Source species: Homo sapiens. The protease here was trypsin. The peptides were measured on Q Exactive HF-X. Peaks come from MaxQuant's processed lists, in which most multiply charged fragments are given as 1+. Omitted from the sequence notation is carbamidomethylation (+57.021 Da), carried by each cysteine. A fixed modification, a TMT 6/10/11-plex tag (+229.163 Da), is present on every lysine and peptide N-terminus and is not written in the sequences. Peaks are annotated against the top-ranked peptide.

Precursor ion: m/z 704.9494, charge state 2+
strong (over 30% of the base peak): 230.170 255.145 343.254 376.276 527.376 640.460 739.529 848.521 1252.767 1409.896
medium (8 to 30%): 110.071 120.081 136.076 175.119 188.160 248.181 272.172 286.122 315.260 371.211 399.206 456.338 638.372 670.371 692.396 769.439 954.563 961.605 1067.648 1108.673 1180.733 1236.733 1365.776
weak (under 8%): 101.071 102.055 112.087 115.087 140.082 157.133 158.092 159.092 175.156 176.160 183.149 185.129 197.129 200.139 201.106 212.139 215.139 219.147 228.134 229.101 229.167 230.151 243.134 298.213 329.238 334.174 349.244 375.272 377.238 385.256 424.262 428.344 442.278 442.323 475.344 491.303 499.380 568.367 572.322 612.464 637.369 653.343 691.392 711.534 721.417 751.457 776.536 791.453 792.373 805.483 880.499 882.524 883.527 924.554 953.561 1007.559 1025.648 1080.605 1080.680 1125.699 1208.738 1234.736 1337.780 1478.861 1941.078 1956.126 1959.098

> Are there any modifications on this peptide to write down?
Negative.

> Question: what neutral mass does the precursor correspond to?
1407.884 Da [(m/z − 1.00728) × 2].

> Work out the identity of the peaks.
cleaved tag = 230.170 | b1 = 343.254 | b4 = 640.460 | b5 = 739.529 | y2-NH3 = 255.145 | b3 = 527.376 | a1 = 315.260 | b2 = 456.338 | y6 = 670.371 | internal PMG = 286.122 | y2 = 272.172 | y1 = 175.119 | internal PMGI = 399.206 | y7 = 769.439 | y9 = 953.561 | y1-NH3 = 158.092 | internal LAL = 298.213 | a2 = 428.344 | immonium R-NH3 = 112.087 | y6-NH3 = 653.343 | y8 = 882.524 | y4 = 442.278 | a4 = 612.464 | a5 = 711.534 | a3 = 499.380 | y3 = 385.256

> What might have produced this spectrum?
LLALVPMGIPR
Estimated confidence: 99%
Close rivals: -

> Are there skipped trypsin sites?
Missed sites: 0.

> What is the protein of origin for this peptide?
Cytochrome P450 2S1 (CYP2S1, Q96SQ9), residues 363 to 373.

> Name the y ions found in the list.
y1, y2, y3, y4, y6, y7, y8 and y9.

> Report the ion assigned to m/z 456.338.
m/z 456.338 is due to b2, that is, the first 2 residues (LL), charge 1+.